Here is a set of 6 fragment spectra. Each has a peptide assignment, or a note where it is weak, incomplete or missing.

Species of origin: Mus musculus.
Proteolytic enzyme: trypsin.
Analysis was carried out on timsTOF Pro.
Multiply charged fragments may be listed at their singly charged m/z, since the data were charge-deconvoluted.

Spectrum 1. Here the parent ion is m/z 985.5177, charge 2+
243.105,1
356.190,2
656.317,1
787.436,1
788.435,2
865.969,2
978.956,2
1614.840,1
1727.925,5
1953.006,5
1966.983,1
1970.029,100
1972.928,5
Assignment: NQIGNQNK[hydroxyisobutyryl]SIQELQAAK
Match probability: 35%
Other contenders: other (65%)
Neutral mass: 1969.021 Da
Fragment annotation:
787.436: y(7)
1614.840: y(14)
1727.925: y(15)
243.105: b(2)
356.190: b(3)
1970.029: precursor

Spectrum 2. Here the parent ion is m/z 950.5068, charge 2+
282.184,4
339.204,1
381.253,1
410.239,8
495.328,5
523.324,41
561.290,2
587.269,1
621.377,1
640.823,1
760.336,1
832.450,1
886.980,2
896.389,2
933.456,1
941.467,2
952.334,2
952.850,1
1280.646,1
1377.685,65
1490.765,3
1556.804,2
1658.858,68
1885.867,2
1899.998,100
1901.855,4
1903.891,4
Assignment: GAIPALPPC[Carbamidomethyl]K[hydroxyisobutyryl]FTGSEIR
Match probability: 35%
Other contenders: other (65%)
Neutral mass: 1898.999 Da
Fragment annotation:
561.290: y(5)
1280.646: y(10)
640.823: y(10)²⁺
1377.685: y(11)
1490.765: y(12)
1658.858: y(14)
339.204: b(4)
410.239: b(5)
523.324: b(6)
495.328: a(6)
1899.998: precursor

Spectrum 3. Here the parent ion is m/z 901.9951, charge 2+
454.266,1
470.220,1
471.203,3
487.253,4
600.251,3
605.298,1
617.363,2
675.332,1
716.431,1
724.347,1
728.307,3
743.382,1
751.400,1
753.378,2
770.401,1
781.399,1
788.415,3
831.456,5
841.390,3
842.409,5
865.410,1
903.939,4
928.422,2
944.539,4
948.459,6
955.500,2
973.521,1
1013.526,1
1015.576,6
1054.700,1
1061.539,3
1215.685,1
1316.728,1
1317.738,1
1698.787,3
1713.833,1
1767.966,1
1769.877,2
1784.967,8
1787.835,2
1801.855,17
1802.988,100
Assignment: QTGK[Lactyl]TSIAIDTIINQK
Match probability: 40%
Other contenders: other (60%)
Neutral mass: 1801.976 Da
Fragment annotation:
716.431: y(6)
831.456: y(7)
944.539: y(8)
1015.576: y(9)
1215.685: y(11)
1316.728: y(12)
487.253: b(4)
675.332: b(6)
788.415: b(7)
470.220: b(4)-NH3
770.401: b(7)-H2O
955.500: b(9)-NH3
1802.988: precursor
1317.738: y(12)+i

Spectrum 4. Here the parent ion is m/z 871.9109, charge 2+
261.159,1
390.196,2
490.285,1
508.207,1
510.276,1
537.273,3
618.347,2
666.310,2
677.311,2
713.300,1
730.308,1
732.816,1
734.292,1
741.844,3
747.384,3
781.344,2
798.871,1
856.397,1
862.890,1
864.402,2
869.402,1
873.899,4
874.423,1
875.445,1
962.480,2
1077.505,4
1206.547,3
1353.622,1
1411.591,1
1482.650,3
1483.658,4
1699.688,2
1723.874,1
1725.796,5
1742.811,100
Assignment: FIEFEDSQEQEK[hydroxyisobutyryl]K
Match probability: 85%
Other contenders: other (15%)
Chemical formula: C77H115N17O29; Source protein: C-Jun-amino-terminal kinase-interacting protein 4 (Spag9, Q58A65); Neutral mass: 1741.807 Da
Fragment annotation:
490.285: y(3)
618.347: y(4)
747.384: y(5)
875.445: y(6)
962.480: y(7)
1077.505: y(8)
1206.547: y(9)
1353.622: y(10)
677.311: y(10)²⁺
1482.650: y(11)
741.844: y(11)²⁺
261.159: b(2)
390.196: b(3)
537.273: b(4)
666.310: b(5)
781.344: b(6)
798.871: b(12)²⁺
732.816: y(11)-H2O²⁺
862.890: precursor-H2O²⁺
1742.811: precursor
1483.658: y(11)+i

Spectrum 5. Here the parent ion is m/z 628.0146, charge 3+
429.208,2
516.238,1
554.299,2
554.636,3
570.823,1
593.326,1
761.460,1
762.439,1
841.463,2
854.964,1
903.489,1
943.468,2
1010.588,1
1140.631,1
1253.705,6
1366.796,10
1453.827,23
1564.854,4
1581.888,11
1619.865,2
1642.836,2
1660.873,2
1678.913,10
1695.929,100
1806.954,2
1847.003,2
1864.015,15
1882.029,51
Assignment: SVNQSLLELHK[hydroxyisobutyryl]LATDK
Match probability: 35%
Other contenders: other (65%)
Neutral mass: 1881.022 Da
Fragment annotation:
1140.631: y(9)
570.823: y(9)²⁺
1253.705: y(10)
1366.796: y(11)
1453.827: y(12)
1581.888: y(13)
1695.929: y(14)
429.208: b(4)
516.238: b(5)
1564.854: y(13)-NH3
1678.913: y(14)-NH3
1882.029: precursor

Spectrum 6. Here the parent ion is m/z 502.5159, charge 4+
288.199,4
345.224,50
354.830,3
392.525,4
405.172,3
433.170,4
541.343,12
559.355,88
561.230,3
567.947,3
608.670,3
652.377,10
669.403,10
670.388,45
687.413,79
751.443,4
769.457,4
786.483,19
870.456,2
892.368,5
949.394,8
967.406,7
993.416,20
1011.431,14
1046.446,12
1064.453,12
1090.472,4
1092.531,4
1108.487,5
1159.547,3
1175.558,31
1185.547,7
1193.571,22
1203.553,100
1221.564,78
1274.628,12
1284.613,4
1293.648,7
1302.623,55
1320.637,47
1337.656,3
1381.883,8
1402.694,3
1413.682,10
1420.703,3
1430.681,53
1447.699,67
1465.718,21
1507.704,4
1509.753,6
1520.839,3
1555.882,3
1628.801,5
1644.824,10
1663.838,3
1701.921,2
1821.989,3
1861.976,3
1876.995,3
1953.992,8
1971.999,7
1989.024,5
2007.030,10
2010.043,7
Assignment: EGTYQGHHTPIVQK[hydroxyisobutyryl]GLR
Match probability: 40%
Other contenders: other (60%)
Neutral mass: 2006.034 Da
Fragment annotation:
288.199: y(2)
345.224: y(3)
559.355: y(4)
687.413: y(5)
786.483: y(6)
1011.431: b(9)
1108.487: b(10)
1221.564: b(11)
1320.637: b(12)
541.343: y(4)-H2O
670.388: y(5)-NH3
769.457: y(6)-NH3
1701.921: y(14)-H2O
433.170: b(4)-H2O
561.230: b(5)-H2O
892.368: b(8)-H2O
993.416: b(9)-H2O
1090.472: b(10)-H2O
1203.553: b(11)-H2O
1302.623: b(12)-H2O
1430.681: b(13)-H2O
1644.824: b(14)-H2O
1193.571: a(11)
2007.030: precursor